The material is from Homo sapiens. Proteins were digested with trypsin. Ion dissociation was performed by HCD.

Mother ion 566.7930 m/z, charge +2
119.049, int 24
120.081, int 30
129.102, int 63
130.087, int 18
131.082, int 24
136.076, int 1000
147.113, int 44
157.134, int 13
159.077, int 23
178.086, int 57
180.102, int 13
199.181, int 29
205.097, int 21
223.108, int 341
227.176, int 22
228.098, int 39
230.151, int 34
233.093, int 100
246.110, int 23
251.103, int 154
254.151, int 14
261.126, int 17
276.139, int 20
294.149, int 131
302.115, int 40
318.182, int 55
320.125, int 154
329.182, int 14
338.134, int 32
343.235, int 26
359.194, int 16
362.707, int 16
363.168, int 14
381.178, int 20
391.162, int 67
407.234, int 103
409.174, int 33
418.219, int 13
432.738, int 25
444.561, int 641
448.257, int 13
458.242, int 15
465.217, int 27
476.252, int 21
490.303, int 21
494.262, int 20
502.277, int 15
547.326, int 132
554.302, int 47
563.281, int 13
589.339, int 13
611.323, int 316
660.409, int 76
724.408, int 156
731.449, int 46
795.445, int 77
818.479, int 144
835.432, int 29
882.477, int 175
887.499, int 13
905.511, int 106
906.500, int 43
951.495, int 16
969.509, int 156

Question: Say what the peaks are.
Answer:
Imm-Y: 136.076
a2: 223.108
y5: 611.323
y8: 882.477
y6: 724.408
y9: 969.509
b2: 251.103
b3-H2O: 320.125
y8-CH4SO: 818.479
y5-CH4SO: 547.326
y2: 294.149
y9-CH4SO: 905.511
y3: 407.234
b2-H2O: 233.093
y7: 795.445
y6-CH4SO: 660.409
b4-H2O: 391.162
y1-H2O: 129.102
IGF internal: 318.182
y4: 554.302
y7-CH4SO: 731.449
y1: 147.113
SSA-H2O internal: 228.098
y2-CH4SO: 230.151
b4: 409.174
b3: 338.134
Imm-F: 120.081
GFLM(+15.99) internal: 465.217
y3-CH4SO: 343.235
y8-H2O^2: 432.738
SA-CO internal: 131.082
SA internal: 159.077
SSA internal: 246.110
y4-CH4SO: 490.303
y9-H2O^2: 476.252
GF internal: 205.097
y2-H2O: 276.139
a4: 381.178
y1-NH3: 130.087
LM(+15.99) internal: 261.126
SSAI internal: 359.194
y6^2: 362.707
y9-H2O: 951.495
SAIG internal: 329.182

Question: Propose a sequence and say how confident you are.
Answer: YSSAIGFLM(+15.99)K
Probability: 99%

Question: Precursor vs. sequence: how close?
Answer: Theoretical m/z = 566.7890, thus error = +7.1 ppm.

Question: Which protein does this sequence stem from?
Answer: Cell surface hyaluronidase CEMIP2 (CEMIP2, Q9UHN6), residues 895 to 904.

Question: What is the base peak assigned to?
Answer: The peak at m/z 136.076 belongs to Imm-Y, i.e. the immonium ion of tyrosine.